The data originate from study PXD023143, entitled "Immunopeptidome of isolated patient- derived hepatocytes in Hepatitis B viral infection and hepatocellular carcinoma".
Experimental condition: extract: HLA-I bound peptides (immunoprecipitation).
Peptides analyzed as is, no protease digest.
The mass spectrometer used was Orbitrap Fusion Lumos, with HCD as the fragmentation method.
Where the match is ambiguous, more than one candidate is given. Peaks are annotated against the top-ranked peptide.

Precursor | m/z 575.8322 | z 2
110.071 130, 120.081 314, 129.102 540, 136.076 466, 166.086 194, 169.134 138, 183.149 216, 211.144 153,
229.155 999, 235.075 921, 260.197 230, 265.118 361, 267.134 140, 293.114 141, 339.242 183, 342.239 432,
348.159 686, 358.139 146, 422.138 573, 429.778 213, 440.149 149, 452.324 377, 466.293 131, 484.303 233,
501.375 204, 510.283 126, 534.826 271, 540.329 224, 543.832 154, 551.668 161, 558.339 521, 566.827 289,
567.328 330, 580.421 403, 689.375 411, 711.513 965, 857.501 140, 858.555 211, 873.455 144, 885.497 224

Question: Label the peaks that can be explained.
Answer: Imm-Y (136.076), y2 (260.197), a2 (265.118), b2 (293.114), int(PIK) (339.242), b3-H2O (422.138), y7²⁺ (429.778), b3 (440.149), int(PIKL) (452.324), y4 (501.375), b8²⁺ (510.283), precursor-CH4SO²⁺ (543.832), precursor-H2O²⁺ (566.827), precursor-H2O²⁺+i (567.328), int(PIKLK) (580.421), y6 (711.513), y7 (858.555), b7-H2O (873.455)

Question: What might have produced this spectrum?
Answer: EYM(+15.99)PIKLKI
Confidence in the match: firm, 99%